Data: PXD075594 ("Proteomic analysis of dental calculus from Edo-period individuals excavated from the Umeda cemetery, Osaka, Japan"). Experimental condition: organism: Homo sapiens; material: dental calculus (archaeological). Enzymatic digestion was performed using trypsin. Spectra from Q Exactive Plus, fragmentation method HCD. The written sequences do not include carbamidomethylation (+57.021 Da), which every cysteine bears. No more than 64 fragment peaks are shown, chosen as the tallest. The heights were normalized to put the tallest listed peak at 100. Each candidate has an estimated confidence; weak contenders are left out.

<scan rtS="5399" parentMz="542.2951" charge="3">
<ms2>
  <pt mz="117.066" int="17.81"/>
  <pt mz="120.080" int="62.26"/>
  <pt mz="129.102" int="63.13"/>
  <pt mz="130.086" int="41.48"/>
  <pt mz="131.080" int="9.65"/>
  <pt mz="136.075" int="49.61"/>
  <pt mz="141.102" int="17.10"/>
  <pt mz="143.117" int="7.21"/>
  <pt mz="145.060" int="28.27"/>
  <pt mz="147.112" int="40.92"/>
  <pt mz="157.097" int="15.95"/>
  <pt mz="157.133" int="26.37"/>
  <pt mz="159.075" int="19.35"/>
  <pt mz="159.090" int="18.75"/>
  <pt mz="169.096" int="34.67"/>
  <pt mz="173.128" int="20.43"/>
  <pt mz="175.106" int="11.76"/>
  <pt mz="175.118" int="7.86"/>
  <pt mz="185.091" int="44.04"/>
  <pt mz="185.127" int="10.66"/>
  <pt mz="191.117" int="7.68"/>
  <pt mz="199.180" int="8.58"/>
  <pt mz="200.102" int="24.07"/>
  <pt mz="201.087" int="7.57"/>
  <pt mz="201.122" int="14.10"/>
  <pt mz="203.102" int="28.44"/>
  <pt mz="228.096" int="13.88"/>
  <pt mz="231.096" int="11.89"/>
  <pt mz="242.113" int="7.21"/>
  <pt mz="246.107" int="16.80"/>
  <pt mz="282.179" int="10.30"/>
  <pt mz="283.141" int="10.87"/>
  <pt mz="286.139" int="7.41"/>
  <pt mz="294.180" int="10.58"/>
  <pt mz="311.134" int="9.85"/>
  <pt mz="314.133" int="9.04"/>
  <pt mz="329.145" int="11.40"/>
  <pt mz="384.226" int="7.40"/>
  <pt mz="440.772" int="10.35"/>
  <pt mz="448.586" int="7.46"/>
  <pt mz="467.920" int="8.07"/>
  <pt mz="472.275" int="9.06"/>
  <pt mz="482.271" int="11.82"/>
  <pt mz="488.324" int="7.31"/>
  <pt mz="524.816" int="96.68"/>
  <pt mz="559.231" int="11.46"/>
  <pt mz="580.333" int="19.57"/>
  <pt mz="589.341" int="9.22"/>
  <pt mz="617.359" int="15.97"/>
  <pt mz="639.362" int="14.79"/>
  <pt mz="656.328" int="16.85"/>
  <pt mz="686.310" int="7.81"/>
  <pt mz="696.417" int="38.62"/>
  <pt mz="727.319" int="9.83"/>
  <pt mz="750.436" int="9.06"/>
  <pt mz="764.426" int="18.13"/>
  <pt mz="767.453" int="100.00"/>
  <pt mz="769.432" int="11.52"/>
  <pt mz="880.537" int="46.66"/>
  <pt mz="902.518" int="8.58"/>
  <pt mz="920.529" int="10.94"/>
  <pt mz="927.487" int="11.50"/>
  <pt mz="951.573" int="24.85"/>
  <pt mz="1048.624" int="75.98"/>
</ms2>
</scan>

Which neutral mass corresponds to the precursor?
1623.863 Da; that is (m/z − 1.00728) times 3.

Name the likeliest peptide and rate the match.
{"SGTTTEPAIAFRVFK": "99%"}

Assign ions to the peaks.
a2	117.066
immonium F	120.080
y1-H2O	129.102
y1-NH3	130.086
internal-GT-CO	131.080
internal-PA-CO	141.102
b2	145.060
y1	147.112
internal-AI-CO	157.133
internal-GT	159.075
internal-PA	169.096
internal-TT-CO	175.106
internal-TT-H2O	185.091
internal-AI	185.127
internal-TT	203.102
b3-H2O	228.096
internal-TE	231.096
b3	246.107
internal-PAI	282.179
y2	294.180
b4-H2O	329.145
y6^2	384.226
y7^2	440.772
y9^2	524.816
b6-H2O	559.231
y10-H2O^2	580.333
y10^2	589.341
y5	696.417
b8-H2O	727.319
y6	767.453
y7	880.537
y8	951.573
y9	1048.624

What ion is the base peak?
mz=767.453; ion=y6; description=the last 6 residues (AFRVFK), charge 1+